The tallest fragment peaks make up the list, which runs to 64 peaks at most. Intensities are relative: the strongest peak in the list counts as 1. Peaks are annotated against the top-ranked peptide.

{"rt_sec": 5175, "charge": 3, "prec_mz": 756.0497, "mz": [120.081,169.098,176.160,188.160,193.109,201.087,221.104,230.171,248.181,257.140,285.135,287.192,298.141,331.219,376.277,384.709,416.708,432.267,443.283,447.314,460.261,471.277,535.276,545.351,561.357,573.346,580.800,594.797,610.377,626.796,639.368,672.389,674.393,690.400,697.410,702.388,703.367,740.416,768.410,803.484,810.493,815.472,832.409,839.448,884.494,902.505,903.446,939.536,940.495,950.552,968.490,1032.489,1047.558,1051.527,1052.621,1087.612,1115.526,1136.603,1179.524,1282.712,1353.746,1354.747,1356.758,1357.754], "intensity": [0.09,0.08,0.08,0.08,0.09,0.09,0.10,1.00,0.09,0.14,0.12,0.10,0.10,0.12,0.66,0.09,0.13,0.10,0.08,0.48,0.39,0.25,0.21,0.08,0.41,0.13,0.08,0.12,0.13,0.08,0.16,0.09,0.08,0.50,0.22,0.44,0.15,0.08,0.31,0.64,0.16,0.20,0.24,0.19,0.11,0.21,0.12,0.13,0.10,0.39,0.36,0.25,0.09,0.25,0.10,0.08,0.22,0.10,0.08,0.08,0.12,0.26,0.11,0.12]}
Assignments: 376.277 -> y1; 447.314 -> y2; 561.357 -> y3; 690.400 -> y4; 803.484 -> y5; 950.552 -> y6; 1087.612 -> y7; 287.192 -> b1; 535.276 -> b3; 703.367 -> b5; 832.409 -> b6; 903.446 -> b7; 1032.489 -> b8; 1179.524 -> b9; 672.389 -> y4-18; 471.277 -> b3-64; 639.368 -> b5-64; 768.410 -> b6-64; 839.448 -> b7-64; 968.490 -> b8-64; 1115.526 -> b9-64; 298.141 -> internal PAE; 120.081 -> F immonium; 230.171 -> whole tag
Assignment: [+229.1629]-GM[+15.9949]TPAEAEM[+15.9949]HFLENAK[+229.1629]
Confidence in the match: 99%
Runners-up: none
Monoisotopic mass: 2265.1175 Da | Precursor mass error: +4.3 ppm | Explained intensity: 57% | Cleavages seen: 13 of 15 | Residues the ladder does not order: M2-T3, P4-A5

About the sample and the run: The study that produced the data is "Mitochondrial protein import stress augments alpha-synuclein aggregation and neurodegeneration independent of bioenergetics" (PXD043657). The analysed material came from Mus musculus. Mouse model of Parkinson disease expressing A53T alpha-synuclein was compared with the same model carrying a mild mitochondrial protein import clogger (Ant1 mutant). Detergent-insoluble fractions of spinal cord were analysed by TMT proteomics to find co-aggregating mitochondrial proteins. Sample details: material: spinal cord, Triton X-100 insoluble fraction; extract: 0.5% Triton X-100 insoluble fraction. The peptides come from proteins digested with trypsin. MS used: Orbitrap Fusion Lumos.